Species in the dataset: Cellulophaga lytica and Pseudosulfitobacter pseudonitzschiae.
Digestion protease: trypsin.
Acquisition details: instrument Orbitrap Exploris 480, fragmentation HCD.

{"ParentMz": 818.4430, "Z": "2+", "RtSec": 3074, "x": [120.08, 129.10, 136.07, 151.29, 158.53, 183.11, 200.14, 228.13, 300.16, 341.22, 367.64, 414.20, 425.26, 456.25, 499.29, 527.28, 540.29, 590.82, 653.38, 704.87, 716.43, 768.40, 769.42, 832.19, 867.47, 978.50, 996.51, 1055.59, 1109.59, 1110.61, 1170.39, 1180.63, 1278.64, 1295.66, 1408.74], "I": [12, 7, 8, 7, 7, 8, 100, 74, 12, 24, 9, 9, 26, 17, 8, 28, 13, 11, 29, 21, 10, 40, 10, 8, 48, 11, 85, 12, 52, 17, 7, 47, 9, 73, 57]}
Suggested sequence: NILDALEVDLDHLR
Confidence: 0.99
Modifications: none; Calculated mass: 1634.8628 Da; Backbone bonds with an ion: 10 of 13; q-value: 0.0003; Protein: ATPase AAA-2 domain protein (Celly_2413, F0RHG4); Location: 47-60; Organism: Cellulophaga lytica; Neutral mass: 1634.871 Da; Peptide ends: one end was not made by the enzyme; Order not fixed by the main ion series: N1-I2, H12-R14
Interpreted peaks:
- a2, 200.14
- b2, 228.13
- int. LDA, 300.16
- b3, 341.22
- y3, 425.26
- b4, 456.25
- a5, 499.29
- b5, 527.28
- y4, 540.29
- y10^2, 590.82
- y5, 653.38
- y12^2, 704.87
- y6, 768.40
- b7, 769.42
- y7, 867.47
- y8-H2O, 978.50
- y8, 996.51
- y9, 1109.59
- y10, 1180.63
- y11-NH3, 1278.64
- y11, 1295.66
- y12, 1408.74